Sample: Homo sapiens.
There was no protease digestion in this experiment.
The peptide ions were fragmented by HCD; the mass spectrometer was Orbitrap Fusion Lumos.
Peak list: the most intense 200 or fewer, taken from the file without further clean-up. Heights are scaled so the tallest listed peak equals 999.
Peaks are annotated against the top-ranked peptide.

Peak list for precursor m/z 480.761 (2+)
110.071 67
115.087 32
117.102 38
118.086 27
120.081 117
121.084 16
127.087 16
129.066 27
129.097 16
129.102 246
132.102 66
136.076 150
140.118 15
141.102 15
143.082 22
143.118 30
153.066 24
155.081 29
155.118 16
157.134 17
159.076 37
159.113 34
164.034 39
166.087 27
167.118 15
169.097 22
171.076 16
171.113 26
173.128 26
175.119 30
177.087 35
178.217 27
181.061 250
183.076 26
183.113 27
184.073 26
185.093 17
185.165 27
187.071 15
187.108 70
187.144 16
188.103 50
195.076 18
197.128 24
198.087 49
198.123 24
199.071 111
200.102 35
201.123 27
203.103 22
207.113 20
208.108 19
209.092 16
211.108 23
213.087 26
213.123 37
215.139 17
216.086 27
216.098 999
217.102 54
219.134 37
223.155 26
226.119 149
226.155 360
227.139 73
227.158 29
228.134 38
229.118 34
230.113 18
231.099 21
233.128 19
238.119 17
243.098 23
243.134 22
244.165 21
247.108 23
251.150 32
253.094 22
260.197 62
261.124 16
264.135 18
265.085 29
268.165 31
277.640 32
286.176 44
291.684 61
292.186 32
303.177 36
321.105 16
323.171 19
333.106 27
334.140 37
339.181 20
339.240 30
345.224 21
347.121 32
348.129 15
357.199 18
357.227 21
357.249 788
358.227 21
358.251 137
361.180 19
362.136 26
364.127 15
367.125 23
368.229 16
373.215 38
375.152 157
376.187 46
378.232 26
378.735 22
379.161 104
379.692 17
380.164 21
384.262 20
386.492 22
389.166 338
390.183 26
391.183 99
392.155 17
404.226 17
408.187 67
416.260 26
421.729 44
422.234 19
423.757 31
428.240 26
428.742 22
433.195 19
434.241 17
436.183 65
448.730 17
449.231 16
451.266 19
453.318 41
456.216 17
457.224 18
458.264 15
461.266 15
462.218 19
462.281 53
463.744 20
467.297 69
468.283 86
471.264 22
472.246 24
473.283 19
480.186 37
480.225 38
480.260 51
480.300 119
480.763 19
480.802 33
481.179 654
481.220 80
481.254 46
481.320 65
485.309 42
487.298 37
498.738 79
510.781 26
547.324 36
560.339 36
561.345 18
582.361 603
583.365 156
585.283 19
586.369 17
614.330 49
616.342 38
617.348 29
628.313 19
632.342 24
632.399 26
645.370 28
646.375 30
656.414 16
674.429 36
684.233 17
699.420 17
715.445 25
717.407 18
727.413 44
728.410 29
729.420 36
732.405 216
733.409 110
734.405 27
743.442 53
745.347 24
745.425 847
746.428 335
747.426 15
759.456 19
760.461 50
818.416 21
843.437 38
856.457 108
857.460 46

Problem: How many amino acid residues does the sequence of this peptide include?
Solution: 8 residues.

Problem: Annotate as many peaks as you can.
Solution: 132.10 y1, 260.20 y2, 357.25 y3, 485.31 y4, 582.36 y5, 291.68 y5^2, 745.43 y6, 373.22 y6^2, 216.10 b2, 379.16 b3, 339.24 y3-18, 467.30 y4-18, 468.28 y4-17, 856.46 y7-17, 198.09 b2-18, 199.07 b2-17, 362.14 b3-17, 188.10 a2, 472.25 precursor-17^2, 480.76 precursor^2, 198.12 int PQ-28, 226.12 int PQ, 226.16 int PK, 233.13 int YP-28, 261.12 int YP, 323.17 int PQP, 451.27 int PQPK, 136.08 immonium Y, 217.10 b2 iso1, 227.16 int PK iso1, 292.19 y5^2 iso1, 358.25 y3 iso1, 380.16 b3 iso1, 583.37 y5 iso1, 746.43 y6 iso1, 747.43 y6 iso2, 857.46 y7-17 iso1

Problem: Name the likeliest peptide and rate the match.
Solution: SQYPQPKL
Probability correct: 0.99

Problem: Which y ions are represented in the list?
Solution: y1, y2, y3, y4, y5 and y6.

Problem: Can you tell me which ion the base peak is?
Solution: At m/z 216.098 the ion is b2, which denotes the first 2 residues (SQ), charge 1+.